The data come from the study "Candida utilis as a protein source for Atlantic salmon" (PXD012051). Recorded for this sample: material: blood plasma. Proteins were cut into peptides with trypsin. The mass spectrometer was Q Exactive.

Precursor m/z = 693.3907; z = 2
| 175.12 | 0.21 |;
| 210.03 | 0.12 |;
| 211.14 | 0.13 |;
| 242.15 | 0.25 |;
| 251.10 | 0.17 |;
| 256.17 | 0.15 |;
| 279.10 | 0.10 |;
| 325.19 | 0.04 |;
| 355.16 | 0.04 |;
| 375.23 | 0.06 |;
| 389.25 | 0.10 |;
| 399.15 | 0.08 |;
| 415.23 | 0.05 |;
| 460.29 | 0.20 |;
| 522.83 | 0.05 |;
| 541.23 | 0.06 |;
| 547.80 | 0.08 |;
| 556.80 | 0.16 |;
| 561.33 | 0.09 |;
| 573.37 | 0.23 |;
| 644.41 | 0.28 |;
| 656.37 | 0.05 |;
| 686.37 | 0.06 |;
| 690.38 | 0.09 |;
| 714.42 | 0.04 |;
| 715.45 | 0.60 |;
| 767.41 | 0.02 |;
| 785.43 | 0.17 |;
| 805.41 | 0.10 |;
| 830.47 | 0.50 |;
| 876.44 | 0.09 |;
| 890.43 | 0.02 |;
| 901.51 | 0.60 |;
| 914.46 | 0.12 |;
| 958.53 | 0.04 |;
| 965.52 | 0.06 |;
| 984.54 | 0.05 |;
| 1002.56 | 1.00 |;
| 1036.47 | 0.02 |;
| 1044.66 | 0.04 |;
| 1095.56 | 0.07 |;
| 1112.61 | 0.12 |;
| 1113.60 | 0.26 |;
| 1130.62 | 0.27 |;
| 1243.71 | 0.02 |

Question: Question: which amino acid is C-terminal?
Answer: R, arginine.

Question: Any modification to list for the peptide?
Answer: None to report.

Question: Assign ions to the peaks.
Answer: 175.12 is y1, 242.15 is IQ internal, 256.17 is b3, 389.25 is y3, 460.29 is y4, 556.80 is y11-H2O^2, 573.37 is y5, 644.41 is y6, 715.45 is y7, 830.47 is y8, 901.51 is y9, 984.54 is y10-H2O, 1002.56 is y10, 1112.61 is y11-H2O, 1113.60 is y11-NH3, 1130.62 is y11, 1243.71 is y12

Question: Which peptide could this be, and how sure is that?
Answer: AAIQTADAALATLR, 99%